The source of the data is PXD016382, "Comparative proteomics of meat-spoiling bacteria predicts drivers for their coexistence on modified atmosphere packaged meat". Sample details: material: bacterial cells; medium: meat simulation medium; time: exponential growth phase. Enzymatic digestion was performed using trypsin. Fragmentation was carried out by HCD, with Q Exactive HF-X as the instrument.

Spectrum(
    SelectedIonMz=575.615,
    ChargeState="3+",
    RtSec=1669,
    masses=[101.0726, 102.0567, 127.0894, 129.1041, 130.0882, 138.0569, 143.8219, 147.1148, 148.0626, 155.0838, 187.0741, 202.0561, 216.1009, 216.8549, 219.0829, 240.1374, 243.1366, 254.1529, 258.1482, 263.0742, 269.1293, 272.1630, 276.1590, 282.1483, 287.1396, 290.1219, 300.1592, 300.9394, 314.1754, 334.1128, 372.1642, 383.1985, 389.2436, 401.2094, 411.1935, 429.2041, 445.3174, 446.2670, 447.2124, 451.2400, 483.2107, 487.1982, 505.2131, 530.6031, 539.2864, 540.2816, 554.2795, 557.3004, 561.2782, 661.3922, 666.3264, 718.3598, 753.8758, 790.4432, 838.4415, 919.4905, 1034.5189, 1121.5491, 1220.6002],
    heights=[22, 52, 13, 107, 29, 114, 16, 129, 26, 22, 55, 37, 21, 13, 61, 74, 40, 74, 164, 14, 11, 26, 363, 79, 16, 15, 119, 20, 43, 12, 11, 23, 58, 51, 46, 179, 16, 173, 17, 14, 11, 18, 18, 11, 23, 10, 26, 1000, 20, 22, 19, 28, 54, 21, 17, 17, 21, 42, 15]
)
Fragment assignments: 101.0726 [imm. Q]; 102.0567 [imm. E]; 129.1041 [y1-H2O]; 130.0882 [y1-NH3]; 147.1148 [y1]; 155.0838 [b2-CH4SO]; 219.0829 [b2]; 290.1219 [b3]; 445.3174 [y4]; 451.2400 [y8-H2O²⁺]; 487.1982 [b5-H2O]; 505.2131 [b5]; 540.2816 [b6-CH4SO]; 554.2795 [parent-CH4SO³⁺]; 561.2782 [y10²⁺]; 661.3922 [y6]; 666.3264 [y12-NH3²⁺]; 718.3598 [y13²⁺]; 753.8758 [y14²⁺]; 790.4432 [y7]; 919.4905 [y8]; 1034.5189 [y9]; 1121.5491 [y10]; 1220.6002 [y11]
Match: AM[Oxidation]ASQVSDEESEGLKK
How sure: 90%
Molecular formula: C69H117N19O30S; Share of listed intensity explained: 21%; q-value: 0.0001; Protein's organism: Carnobacterium maltaromaticum; Neutral mass: 1723.823 Da; Order not shown by the fragments: A1-M2, S4-Q5, S11-E12, G13-K15